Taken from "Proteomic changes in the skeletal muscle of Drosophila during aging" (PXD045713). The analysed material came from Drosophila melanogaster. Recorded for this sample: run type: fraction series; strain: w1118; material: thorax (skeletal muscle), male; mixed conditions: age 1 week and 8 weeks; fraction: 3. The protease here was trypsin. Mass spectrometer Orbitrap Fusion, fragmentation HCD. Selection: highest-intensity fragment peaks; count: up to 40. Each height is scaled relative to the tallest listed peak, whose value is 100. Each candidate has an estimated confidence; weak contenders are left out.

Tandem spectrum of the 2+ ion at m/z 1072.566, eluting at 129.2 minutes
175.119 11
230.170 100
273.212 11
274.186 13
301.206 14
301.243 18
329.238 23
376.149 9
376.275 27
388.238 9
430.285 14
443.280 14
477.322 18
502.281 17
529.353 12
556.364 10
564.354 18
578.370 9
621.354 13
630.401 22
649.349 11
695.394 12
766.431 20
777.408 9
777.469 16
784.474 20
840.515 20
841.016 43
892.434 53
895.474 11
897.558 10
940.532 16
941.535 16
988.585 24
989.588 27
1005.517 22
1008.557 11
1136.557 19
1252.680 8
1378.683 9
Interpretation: (tmt)-ASNFQDLMLEAMSTK(tmt), 90%
Modified residues: a TMT 6/10/11-plex tag on the N-terminus and a TMT 6/10/11-plex tag on K15
Monoisotopic mass: 2143.1059 Da
Intensity explained: 54%
Cleavages seen: 14 of 14
Organism: Drosophila melanogaster
Neutral mass: 2143.117 Da
Order taken from the database: none
Interpreted peaks:
m/z 230.170: whole tag
m/z 273.212: a1
m/z 301.206: b1
m/z 376.275: y1
m/z 388.238: b2
m/z 477.322: y2
m/z 502.281: b3
m/z 564.354: y3
m/z 621.354: a4
m/z 649.349: b4
m/z 695.394: y4
m/z 766.431: y5
m/z 777.408: b5
m/z 892.434: b6
m/z 895.474: y6
m/z 1005.517: b7
m/z 1008.557: y7
m/z 1136.557: b8
m/z 1252.680: y9
m/z 1378.683: b10